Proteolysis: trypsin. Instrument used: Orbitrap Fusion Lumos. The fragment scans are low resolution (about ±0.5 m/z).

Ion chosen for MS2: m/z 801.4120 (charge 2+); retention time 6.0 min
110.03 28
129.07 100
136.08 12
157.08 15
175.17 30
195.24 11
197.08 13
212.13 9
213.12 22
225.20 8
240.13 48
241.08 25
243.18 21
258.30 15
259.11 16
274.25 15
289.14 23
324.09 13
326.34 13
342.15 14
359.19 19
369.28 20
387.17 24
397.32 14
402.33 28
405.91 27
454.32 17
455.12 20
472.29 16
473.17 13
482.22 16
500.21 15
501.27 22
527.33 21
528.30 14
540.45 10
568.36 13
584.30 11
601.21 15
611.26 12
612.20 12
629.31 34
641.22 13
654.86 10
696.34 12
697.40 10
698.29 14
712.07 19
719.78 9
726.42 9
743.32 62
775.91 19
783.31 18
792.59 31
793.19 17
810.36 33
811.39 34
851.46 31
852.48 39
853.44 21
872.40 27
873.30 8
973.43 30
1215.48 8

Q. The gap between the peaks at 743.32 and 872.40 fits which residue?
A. They sit 129.08 apart, and that matches glutamate (E) (residue mass 129.04).

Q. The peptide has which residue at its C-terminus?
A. Arginine (R)

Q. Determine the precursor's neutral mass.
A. 1600.809 Da; that is (m/z − 1.00728) times 2.

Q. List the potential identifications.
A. KEELETENQVLNR
Assignment confidence: firm, 99%

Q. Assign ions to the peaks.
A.
y1 175.17
y2 289.14
y3 402.33
y4 501.27
y6 743.32
y7 872.40
y10 1215.48
b3 387.17
b4 500.21
y1-H2O 157.08
y6-NH3 726.42
b2-H2O 240.13
b4-H2O 482.22
b5-H2O 611.26
b5-NH3 612.20
a3 359.19
a4 472.29
y5 or b5 629.31
b8 or y8 973.43
p-H2O++ 792.59
y7 M+1 873.30

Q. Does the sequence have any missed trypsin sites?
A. n = 1; after K1.